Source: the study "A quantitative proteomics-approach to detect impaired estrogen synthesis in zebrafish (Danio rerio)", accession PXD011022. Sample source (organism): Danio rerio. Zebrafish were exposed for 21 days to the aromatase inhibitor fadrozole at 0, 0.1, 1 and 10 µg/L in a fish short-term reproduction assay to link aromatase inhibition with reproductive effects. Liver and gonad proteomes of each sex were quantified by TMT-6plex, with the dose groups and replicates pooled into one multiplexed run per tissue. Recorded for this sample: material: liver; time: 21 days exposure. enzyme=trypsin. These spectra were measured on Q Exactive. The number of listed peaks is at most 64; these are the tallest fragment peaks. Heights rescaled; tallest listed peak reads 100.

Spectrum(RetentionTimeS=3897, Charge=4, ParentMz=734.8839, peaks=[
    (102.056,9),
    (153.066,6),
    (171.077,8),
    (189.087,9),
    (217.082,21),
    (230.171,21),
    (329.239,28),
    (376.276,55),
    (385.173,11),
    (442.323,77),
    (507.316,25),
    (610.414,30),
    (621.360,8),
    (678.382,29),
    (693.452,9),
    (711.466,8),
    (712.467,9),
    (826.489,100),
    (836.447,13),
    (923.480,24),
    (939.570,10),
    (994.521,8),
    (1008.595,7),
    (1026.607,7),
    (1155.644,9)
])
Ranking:
  [TMT6plex]-VIPATDLSEQISTAGTEASGTGNMK[TMT6plex] [secure, 99%]
Elemental formula: C118[13C]8H212N30[15N]2O45S
Theoretical neutral mass: 2935.5214 Da
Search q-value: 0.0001
Protein's organism: Danio rerio
Precursor neutral mass: 2935.506 Da
Identified fragments: immonium E = 102.056, int(ST-H2O) = 171.077, int(ST) = 189.087, int(TD) = 217.082, tag ion = 230.171, b1 = 329.239, y1 = 376.276, int(PATD) = 385.173, b2 = 442.323, y2 = 507.316, b4 = 610.414, y3 = 621.360, y4 = 678.382, b5-H2O = 693.452, b5 = 711.466, b6 = 826.489, y6 = 836.447, y7 = 923.480, b7 = 939.570, y8 = 994.521, b8-H2O = 1008.595, b8 = 1026.607, b9 = 1155.644